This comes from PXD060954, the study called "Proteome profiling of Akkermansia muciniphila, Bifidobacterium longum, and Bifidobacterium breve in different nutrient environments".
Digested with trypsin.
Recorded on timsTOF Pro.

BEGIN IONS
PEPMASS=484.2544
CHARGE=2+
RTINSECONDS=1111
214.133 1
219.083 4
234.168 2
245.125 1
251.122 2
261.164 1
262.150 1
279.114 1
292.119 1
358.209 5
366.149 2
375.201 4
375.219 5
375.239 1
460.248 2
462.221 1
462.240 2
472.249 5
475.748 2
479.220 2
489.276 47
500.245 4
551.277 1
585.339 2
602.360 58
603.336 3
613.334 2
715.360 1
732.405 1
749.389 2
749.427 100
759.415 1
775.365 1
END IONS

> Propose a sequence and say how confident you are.
SMFLNLSR [99%]

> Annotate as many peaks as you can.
[(219.083, "b2"), (245.125, "y2-NH3"), (251.122, "internal MF-CO"), (262.150, "y2"), (279.114, "internal MF"), (358.209, "y3-NH3"), (366.149, "b3"), (375.201, "internal FLN"), (375.219, "y6++"), (375.239, "y3"), (472.249, "y4-NH3"), (475.748, "p-NH3++"), (489.276, "y4"), (585.339, "y5-NH3"), (602.360, "y5"), (732.405, "y6-NH3"), (749.427, "y6")]